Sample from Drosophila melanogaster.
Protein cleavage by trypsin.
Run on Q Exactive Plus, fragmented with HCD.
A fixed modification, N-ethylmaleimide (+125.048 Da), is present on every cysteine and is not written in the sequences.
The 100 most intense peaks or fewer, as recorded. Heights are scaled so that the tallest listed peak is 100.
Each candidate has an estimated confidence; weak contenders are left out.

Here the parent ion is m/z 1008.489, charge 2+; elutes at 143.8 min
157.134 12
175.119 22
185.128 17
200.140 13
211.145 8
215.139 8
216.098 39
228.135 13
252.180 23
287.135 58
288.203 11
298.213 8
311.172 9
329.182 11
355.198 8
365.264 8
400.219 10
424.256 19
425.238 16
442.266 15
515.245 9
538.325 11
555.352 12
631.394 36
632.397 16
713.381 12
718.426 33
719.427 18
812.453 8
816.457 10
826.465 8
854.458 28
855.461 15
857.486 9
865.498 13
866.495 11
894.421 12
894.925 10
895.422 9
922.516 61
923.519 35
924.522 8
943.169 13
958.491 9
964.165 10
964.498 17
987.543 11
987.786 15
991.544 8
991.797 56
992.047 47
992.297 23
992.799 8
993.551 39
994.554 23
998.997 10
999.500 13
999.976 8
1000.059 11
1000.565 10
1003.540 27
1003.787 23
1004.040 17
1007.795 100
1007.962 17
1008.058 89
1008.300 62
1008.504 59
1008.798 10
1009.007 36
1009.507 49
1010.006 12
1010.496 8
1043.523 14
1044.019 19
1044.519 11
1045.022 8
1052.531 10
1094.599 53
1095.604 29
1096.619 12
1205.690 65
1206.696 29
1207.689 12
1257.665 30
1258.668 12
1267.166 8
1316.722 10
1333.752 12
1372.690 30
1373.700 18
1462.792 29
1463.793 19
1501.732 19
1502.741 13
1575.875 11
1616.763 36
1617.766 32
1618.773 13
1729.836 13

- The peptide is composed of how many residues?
  18 amino acid residues.

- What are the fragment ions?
  175.12 [y1]; 288.20 [y2]; 631.39 [y5]; 718.43 [y6]; 865.50 [y7]; 922.52 [y8]; 993.55 [y9]; 1094.60 [y10]; 1257.67 [y11]; 1372.69 [y12]; 1501.73 [y13]; 1616.76 [y14]; 1729.84 [y15]; 216.10 [b2]; 287.14 [b3]; 400.22 [b4]; 515.25 [b5]; 999.98 [p-NH3 2+]; 632.40 [y5 isotope]; 719.43 [y6 isotope]; 866.50 [y7 isotope]; 923.52 [y8 isotope]; 924.52 [y8 2nd isotope]; 994.55 [y9 isotope]; 1095.60 [y10 isotope]; 1258.67 [y11 isotope]; 1373.70 [y12 isotope]; 1502.74 [y13 isotope]; 1617.77 [y14 isotope]; 1618.77 [y14 2nd isotope]

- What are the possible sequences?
  TNALDQ(deam)DYTAGFSPFVLR
ID confidence: confident, 99%

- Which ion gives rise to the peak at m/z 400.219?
  The peak at m/z 400.219 is assigned to b4, which represents the first 4 residues (TNAL), charge 1+.

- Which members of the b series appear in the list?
  b2, b3, b4 and b5.

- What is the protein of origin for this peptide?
  RNA-binding protein NOB1 (Dmel\CG2972, Q9W2Y4), residues 417 to 434.

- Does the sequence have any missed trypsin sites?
  Zero.